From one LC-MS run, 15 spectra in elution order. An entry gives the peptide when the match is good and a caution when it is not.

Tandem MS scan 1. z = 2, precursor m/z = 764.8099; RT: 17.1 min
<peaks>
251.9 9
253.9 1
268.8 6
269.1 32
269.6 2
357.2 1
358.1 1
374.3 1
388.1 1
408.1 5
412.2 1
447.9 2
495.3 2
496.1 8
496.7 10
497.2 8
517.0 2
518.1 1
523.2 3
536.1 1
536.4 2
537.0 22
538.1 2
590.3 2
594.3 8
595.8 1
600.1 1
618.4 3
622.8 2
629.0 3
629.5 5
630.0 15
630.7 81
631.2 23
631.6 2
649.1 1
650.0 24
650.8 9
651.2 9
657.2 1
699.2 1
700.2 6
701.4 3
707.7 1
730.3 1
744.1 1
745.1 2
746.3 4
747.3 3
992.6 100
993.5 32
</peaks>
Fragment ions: no ion series assigned
Call: no reliable match

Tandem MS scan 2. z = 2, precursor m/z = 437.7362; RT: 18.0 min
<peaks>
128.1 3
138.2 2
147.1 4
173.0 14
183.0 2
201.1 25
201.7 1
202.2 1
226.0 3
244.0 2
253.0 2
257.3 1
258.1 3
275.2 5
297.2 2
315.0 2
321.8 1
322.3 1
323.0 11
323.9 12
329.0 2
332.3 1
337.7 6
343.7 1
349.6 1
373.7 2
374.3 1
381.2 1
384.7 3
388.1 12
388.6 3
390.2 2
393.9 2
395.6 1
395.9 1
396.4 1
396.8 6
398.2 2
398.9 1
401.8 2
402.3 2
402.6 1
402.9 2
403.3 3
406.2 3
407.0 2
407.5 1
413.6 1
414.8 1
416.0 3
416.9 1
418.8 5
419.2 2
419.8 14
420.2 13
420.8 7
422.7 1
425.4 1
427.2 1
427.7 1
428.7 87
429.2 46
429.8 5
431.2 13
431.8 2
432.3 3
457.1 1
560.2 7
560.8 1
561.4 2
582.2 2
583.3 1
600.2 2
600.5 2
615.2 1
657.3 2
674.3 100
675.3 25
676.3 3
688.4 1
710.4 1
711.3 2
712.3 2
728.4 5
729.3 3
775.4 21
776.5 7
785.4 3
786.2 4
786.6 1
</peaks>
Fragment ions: 147.1 y1, 173.0 a2, 183.0 b2-18, 201.1 b2, 258.1 y2-17, 275.2 y2, 297.2 b3-18, 337.7 y6^2+, 388.1 y7^2+, 428.7 prec-18^2+, 431.2 y4, 582.2 b6-18, 674.3 y6, 675.3 y6 iso1, 728.4 b7, 729.3 b7 iso1, 775.4 y7, 776.5 y7 iso1
Call: VTNEGVQK
Posterior probability: 0.98
Runners-up: none

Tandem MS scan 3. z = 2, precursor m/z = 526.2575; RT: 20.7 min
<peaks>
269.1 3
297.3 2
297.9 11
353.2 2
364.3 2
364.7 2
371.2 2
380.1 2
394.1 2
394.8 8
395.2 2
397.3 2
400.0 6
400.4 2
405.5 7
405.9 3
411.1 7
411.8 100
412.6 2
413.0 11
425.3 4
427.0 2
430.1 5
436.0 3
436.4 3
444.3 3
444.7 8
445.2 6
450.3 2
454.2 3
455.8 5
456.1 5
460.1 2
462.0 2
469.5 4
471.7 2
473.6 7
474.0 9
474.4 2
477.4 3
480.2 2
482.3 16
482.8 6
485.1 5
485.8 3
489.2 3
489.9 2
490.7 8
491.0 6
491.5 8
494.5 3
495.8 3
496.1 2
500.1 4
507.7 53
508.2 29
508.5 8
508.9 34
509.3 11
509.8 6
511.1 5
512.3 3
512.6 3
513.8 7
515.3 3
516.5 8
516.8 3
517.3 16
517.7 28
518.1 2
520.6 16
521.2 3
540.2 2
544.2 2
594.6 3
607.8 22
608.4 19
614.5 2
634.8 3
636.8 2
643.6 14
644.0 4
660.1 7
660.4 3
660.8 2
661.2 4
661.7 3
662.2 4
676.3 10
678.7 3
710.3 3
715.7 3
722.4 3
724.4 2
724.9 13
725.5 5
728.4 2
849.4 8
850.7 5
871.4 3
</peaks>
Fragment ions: no ion series assigned
Call: no confident match

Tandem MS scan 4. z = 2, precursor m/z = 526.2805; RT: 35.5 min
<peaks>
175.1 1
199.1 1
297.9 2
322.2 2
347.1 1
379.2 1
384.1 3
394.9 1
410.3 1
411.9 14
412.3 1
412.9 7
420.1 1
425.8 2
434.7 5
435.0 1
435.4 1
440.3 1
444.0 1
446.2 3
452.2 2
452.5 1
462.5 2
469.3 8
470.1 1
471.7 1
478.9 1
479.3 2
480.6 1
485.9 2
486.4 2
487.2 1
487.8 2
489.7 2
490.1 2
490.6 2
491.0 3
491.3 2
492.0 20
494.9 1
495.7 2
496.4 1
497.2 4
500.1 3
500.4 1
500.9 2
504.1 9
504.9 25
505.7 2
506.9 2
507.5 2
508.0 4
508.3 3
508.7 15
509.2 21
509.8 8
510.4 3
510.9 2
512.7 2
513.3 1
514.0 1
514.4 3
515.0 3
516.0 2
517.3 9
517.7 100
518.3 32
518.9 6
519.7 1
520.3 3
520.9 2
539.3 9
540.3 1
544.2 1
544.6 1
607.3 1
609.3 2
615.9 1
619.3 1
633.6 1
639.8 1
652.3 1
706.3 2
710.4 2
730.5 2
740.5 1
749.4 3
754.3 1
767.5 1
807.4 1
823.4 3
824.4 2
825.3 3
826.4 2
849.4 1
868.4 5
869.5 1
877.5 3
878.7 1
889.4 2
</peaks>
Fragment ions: no ion series assigned
Call: no confident match

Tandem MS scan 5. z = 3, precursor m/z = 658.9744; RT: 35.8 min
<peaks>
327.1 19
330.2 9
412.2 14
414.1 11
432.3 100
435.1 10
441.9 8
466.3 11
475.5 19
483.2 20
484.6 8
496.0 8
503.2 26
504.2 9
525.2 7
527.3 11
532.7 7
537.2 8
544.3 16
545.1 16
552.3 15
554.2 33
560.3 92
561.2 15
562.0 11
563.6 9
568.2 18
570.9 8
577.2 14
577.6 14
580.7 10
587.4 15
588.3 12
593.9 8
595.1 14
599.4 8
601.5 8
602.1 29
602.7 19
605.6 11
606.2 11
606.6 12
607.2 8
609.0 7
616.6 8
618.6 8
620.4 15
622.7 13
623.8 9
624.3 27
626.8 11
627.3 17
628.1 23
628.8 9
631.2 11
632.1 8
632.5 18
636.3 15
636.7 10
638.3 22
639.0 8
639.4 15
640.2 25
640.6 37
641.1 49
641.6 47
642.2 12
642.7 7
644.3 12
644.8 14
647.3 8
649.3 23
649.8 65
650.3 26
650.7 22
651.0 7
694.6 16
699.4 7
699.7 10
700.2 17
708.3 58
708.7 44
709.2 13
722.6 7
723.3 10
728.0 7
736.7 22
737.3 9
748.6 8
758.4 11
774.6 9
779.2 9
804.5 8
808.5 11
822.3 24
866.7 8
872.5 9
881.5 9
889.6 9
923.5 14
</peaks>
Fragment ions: no ion series assigned
Call: not identified

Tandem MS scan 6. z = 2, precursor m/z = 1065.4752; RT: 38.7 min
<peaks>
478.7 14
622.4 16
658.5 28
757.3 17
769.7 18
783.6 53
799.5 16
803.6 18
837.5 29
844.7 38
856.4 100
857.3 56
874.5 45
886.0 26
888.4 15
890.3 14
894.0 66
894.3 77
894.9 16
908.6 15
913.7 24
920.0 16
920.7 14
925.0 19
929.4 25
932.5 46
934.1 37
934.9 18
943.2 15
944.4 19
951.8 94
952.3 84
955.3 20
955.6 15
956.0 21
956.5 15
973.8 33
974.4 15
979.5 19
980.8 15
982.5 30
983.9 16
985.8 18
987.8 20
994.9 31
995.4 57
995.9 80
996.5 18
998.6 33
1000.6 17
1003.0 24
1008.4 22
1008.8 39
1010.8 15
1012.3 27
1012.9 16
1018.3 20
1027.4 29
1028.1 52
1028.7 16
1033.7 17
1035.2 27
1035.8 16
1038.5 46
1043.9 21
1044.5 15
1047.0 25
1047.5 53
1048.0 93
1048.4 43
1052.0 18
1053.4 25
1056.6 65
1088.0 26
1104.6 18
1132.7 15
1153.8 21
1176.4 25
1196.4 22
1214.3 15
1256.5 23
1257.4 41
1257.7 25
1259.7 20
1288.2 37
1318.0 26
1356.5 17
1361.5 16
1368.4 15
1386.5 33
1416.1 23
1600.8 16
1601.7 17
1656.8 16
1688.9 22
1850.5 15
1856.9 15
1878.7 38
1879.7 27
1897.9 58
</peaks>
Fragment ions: 622.4 y6, 844.7 y16^2+, 856.4 y8, 857.3 y8 iso1, 874.5 b8, 894.3 y17^2+, 951.8 y18^2+, 955.3 y9, 1053.4 y10-17, 1056.6 prec-18^2+, 1256.5 y12, 1361.5 b13, 1600.8 y15, 1601.7 y15 iso1, 1878.7 b18-18, 1879.7 b18-18 iso1
Call: EVDVSSKEGEDVSFSDADSK
Posterior probability: 0.99
Runners-up: none

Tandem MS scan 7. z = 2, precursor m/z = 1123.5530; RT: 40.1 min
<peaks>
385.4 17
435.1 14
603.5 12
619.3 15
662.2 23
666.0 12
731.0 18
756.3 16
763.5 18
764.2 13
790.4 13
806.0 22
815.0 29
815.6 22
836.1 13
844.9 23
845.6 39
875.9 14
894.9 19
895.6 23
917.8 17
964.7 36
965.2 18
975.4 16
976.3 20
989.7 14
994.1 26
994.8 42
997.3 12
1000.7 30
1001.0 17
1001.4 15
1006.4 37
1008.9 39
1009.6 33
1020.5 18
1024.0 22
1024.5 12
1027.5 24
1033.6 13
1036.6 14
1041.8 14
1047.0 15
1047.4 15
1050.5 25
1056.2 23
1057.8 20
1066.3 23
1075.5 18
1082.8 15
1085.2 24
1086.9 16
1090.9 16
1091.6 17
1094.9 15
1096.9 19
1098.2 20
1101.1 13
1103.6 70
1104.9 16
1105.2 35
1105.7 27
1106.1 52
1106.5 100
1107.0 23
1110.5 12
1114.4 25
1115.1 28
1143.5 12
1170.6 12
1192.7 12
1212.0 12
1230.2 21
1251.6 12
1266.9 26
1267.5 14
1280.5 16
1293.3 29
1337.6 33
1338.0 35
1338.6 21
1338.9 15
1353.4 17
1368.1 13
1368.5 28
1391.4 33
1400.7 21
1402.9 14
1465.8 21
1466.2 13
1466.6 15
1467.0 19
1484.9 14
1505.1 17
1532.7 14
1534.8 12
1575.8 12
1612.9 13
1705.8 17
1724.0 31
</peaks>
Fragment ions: 385.4 b4-17, 619.3 y6, 763.5 b7-18, 964.7 y17-18^2+, 975.4 y9, 1103.6 y10, 1143.5 b10, 1266.9 y11, 1338.0 y12, 1400.7 b12, 1465.8 y13, 1724.0 b15-17
Call: QATTSEYKAYQEQVLSNSAK
Posterior probability: 0.99
Runners-up: none

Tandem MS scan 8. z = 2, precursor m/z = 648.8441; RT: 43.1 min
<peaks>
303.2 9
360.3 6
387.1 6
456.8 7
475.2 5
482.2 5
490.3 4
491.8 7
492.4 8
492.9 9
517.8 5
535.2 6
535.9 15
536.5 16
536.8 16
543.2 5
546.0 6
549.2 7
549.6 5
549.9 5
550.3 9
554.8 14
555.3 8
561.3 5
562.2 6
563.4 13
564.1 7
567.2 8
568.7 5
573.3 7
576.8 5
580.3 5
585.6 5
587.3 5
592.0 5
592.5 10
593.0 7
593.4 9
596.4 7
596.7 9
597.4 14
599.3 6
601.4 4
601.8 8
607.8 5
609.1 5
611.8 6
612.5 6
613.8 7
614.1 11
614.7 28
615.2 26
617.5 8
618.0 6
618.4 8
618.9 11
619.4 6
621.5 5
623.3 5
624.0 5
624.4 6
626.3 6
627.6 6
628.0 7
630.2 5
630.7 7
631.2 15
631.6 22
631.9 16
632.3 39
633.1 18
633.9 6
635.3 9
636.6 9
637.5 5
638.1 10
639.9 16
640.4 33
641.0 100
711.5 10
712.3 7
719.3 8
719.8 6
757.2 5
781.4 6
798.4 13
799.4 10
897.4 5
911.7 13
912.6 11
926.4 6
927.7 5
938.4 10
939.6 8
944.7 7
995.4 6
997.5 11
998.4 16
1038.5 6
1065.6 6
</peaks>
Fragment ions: no ion series assigned
Call: unknown

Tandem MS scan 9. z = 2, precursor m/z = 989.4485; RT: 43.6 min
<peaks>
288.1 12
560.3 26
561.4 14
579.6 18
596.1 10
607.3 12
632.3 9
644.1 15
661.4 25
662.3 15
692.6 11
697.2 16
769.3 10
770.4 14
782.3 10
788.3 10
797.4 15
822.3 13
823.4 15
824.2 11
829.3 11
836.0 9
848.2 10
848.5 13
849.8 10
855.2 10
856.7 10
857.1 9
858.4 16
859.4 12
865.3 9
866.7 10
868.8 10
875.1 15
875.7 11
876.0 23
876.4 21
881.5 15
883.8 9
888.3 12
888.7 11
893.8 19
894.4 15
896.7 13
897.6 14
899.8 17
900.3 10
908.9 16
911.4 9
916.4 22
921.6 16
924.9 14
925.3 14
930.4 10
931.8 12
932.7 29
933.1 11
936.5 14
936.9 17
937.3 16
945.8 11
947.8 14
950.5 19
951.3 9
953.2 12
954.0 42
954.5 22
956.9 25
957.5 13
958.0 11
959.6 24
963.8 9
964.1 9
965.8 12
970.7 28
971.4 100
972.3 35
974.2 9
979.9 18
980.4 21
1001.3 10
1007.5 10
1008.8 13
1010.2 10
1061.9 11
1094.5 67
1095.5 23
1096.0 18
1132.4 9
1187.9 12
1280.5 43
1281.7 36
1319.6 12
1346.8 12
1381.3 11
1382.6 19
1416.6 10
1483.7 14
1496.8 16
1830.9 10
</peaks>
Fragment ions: no ion series assigned
Call: unknown

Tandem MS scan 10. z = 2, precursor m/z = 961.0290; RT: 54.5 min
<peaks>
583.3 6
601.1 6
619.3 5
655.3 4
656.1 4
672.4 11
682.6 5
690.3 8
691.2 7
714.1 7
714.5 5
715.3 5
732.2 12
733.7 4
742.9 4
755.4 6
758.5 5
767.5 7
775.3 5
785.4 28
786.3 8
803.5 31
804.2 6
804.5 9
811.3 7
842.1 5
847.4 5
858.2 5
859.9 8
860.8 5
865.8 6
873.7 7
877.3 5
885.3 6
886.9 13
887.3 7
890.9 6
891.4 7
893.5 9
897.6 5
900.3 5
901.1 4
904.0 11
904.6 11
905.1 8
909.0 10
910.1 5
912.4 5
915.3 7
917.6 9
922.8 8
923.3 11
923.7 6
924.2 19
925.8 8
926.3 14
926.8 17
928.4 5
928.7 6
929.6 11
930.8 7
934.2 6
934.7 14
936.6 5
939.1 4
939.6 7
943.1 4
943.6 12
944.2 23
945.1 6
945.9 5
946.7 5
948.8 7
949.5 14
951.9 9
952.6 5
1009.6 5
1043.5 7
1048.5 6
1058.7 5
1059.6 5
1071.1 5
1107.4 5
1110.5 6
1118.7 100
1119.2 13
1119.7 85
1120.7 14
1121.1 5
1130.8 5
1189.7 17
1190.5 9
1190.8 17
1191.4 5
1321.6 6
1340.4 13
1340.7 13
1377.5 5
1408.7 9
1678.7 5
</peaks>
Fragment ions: 583.3 b6-18, 655.3 y6, 732.2 b7, 775.3 a8, 785.4 b8-18, 786.3 b8-18 iso1, 803.5 b8, 900.3 b9, 904.6 y18^2+, 951.9 prec-18^2+, 1118.7 y11, 1189.7 y12, 1190.5 y12 iso1
Call: IASEISMAPPAVVSQPVPK
Posterior probability: 0.90
Runners-up: none

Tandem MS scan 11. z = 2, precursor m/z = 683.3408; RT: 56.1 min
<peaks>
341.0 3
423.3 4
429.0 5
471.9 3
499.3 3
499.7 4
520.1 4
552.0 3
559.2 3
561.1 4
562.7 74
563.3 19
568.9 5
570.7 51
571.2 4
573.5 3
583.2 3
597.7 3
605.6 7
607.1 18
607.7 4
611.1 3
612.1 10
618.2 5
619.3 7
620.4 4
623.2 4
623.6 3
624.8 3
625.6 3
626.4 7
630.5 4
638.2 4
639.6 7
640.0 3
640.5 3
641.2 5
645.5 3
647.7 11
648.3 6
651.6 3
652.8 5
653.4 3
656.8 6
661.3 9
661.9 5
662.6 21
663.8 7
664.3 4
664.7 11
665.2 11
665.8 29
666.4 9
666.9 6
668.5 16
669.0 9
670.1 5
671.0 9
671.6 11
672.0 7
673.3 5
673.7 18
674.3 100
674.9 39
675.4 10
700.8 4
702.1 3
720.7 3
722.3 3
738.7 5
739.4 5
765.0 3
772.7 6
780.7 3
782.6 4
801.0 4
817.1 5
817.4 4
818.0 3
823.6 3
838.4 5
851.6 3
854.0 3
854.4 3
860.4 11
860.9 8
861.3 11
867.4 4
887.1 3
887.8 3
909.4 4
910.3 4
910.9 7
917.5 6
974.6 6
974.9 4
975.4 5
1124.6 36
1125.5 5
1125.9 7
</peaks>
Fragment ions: no ion series assigned
Call: not identified

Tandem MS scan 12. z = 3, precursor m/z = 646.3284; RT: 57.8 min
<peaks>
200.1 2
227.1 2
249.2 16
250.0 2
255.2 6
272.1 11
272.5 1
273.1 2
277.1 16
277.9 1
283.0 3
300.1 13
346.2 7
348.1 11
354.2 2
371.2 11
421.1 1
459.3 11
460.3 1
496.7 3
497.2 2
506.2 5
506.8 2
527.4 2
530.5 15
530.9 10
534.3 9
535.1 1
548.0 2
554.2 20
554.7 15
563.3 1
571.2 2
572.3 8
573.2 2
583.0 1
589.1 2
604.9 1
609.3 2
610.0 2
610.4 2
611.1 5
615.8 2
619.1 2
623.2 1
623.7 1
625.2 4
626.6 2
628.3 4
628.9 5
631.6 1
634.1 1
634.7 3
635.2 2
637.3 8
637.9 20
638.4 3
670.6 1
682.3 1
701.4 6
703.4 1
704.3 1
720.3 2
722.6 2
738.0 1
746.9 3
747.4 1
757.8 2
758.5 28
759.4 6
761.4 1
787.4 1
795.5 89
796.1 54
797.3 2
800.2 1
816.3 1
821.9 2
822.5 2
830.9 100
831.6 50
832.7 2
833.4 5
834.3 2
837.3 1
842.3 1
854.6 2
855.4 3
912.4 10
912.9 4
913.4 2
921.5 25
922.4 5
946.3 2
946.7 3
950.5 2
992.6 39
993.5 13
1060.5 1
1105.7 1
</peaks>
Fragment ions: 249.2 a2, 277.1 b2, 348.1 b3, 496.7 y8^2+, 530.9 y14^3+, 554.7 y15^3+, 758.5 y6-17, 759.4 y6-17 iso1, 795.5 y14^2+, 830.9 y15^2+, 992.6 y8, 993.5 y8 iso1
Call: EFAILSGLNC[Carbamidomethyl]GPYPSRR
Posterior probability: 0.55
Runners-up: none

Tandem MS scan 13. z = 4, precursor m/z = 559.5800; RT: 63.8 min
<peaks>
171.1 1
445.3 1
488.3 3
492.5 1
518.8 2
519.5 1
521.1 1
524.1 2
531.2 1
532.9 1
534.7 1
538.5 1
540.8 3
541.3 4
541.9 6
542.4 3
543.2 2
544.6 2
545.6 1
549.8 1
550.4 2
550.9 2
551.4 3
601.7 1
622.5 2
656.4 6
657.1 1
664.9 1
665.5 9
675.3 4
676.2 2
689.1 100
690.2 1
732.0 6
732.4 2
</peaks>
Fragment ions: no ion series assigned
Call: unknown

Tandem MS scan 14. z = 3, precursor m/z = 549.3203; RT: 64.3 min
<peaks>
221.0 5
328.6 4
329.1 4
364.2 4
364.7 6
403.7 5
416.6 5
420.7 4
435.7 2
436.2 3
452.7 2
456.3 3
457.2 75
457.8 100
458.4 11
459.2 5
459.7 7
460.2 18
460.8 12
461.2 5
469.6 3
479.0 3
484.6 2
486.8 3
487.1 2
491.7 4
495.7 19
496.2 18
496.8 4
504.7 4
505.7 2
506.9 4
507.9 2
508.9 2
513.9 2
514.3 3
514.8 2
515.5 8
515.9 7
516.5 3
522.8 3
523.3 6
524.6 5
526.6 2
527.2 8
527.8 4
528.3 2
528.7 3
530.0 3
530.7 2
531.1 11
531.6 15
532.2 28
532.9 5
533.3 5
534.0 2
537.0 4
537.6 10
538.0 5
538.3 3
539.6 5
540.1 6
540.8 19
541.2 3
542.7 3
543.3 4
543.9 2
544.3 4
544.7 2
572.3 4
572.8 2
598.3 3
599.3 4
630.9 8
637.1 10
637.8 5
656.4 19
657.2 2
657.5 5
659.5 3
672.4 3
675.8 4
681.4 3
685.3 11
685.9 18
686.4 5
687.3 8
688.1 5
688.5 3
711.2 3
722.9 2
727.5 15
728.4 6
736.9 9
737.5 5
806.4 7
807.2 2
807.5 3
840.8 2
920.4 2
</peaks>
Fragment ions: 457.8 y12^3+, 460.2 y4, 637.1 y11^2+
Call: EFPELLSIKESLIK
Posterior probability: 0.50
Runners-up: none

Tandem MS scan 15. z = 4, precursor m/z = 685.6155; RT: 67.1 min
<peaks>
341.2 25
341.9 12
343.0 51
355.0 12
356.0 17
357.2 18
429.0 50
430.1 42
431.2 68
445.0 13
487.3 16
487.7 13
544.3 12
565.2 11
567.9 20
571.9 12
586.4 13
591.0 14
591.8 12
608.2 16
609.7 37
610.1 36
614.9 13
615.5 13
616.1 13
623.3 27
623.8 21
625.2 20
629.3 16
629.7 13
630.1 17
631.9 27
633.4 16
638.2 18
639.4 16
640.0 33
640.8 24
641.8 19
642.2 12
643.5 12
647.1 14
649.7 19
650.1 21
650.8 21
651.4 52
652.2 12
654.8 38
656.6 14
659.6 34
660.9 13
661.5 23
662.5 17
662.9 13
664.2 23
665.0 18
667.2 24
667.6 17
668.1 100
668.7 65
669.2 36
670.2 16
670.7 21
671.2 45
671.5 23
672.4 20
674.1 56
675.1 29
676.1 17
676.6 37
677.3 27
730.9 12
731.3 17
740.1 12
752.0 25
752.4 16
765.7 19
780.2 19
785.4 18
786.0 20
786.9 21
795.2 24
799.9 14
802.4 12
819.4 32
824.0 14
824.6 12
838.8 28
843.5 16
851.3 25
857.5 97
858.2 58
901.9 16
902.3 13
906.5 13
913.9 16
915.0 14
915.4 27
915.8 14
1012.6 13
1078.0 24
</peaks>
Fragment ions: no ion series assigned
Call: unknown

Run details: Sample species: Arabidopsis thaliana. The study searches for proteins interacting with ARGONAUTE 1 (AGO1) in Arabidopsis seedlings grown under copper deficiency or copper sufficiency. Twin-Strep-tagged AGO1 complexes from independent transgenic lines were affinity purified and identified by tandem MS, with a TST-GFP line as a control for nonspecific binding. Recorded for this sample: strain: Col-0; material: seedlings; time: 12 days growth; extract: Strep-Tactin affinity purification of TST-AGO1 complexes. The proteins were cleaved with trypsin. Instrument and fragmentation method: Orbitrap Fusion, CID. The fragment scans are low resolution (about ±0.5 m/z).